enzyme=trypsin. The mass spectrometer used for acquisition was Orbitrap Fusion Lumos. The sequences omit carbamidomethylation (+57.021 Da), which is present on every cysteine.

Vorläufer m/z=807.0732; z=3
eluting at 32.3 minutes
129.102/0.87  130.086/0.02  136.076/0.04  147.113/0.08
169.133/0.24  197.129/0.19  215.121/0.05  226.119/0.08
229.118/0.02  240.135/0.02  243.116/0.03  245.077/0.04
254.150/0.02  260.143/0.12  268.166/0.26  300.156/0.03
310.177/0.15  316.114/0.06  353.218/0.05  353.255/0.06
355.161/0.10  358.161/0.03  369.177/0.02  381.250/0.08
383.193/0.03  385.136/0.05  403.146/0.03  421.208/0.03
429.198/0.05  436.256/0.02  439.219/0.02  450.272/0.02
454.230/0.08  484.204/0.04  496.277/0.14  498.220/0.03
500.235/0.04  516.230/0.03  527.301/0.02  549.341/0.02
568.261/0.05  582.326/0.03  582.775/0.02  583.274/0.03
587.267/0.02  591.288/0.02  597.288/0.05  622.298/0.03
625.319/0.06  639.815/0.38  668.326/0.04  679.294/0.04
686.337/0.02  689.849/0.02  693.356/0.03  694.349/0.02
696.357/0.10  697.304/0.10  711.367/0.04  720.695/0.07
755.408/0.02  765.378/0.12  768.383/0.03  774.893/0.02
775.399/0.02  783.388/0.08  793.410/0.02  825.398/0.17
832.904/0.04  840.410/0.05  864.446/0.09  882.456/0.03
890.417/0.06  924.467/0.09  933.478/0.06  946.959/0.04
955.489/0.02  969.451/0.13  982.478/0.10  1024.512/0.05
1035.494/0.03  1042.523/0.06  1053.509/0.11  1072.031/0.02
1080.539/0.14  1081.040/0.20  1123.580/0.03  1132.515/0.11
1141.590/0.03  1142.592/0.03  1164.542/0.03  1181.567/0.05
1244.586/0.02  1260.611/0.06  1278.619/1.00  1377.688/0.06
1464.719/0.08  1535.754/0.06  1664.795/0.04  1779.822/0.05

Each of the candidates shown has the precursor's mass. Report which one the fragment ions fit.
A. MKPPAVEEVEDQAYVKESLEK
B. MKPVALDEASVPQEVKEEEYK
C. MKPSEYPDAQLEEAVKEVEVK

Answer: B

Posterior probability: 0.99
Assignments:
y10: 1278.619
y1-H2O: 129.102
y10++: 639.815
int PVA: 268.166
int PV-CO: 169.133
y19++ isotope: 1081.040
int PV: 197.129
y6: 825.398
y2: 310.177
y19++: 1080.539
int PVALD: 496.277
b2: 260.143
y8: 1053.509
y17++: 982.478
int PQE: 355.161
y5: 697.304
y7: 924.467
int VPQE: 454.230
y12: 1464.719
int PVAL: 381.250
int PQ: 226.119
y1: 147.113
y19+++: 720.695
int PVALDE: 625.319
y11: 1377.688
b10: 1042.523
y13: 1535.754
y10-H2O: 1260.611
y15++: 890.417
int DEA: 316.114
b10-H2O: 1024.512
int ALDE: 429.198
y4: 568.261
y9: 1181.567
y15: 1779.822
y16++: 946.959
y14: 1664.795
imm Y: 136.076
y5-H2O: 679.294
int DE: 245.077
y14++: 832.904
int PQEVKE: 711.367
y13++: 768.383
y9-NH3: 1164.542
y9-NH3++ isotope: 583.274
int PQEVK: 582.326
int KEEE: 516.230
y3-H2O: 421.208
int LDE: 358.161
int ALD: 300.156
y8-H2O: 1035.494
b11 isotope: 1142.592
b11-H2O: 1123.580
b11: 1141.590
b2-NH3: 243.116
int DEAS: 403.146
y1-NH3: 130.086
y9-NH3++: 582.775
b7: 755.408
b5: 527.301
int LD: 229.118
y9++: 591.288
y3: 439.219
y19-NH3++: 1072.031
b9: 955.489